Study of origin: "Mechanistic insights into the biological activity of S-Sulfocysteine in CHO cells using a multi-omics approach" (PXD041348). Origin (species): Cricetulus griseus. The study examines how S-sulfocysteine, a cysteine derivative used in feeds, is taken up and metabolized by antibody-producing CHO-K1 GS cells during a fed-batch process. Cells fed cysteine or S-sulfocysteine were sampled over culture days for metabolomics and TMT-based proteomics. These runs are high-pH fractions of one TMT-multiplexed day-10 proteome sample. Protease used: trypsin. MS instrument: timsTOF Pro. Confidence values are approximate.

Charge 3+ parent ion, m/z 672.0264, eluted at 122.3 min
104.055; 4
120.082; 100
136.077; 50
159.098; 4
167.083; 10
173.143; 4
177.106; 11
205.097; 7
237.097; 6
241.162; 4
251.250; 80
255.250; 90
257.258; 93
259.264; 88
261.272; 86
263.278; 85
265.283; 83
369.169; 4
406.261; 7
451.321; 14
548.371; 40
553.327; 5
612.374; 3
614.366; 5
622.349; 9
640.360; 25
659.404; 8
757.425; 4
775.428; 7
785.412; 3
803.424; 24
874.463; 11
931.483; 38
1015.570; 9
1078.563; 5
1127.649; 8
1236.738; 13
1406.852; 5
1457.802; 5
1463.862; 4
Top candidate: (+304.21)-TFSYAGFEMQPK(+304.21)
Certainty: 99%
Modifications: a TMTpro tag on the N-terminus and a TMTpro tag on K12; Monoisotopic mass: 2013.0527 Da; Precursor mass error: +2.3 ppm; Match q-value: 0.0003; Residues the ladder does not order: F7-Q10
Interpreted peaks: 104.055 (imm(M)); 120.082 (imm(F)); 136.077 (imm(Y)); 406.261 (b1+); 451.321 (y1+); 548.371 (y2+); 553.327 (b2+); 622.349 (b3-H2O+); 640.360 (b3+); 659.404 (y3-NH3+); 775.428 (a4+); 785.412 (b4-H2O+); 803.424 (b4+); 874.463 (b5+); 931.483 (b6+)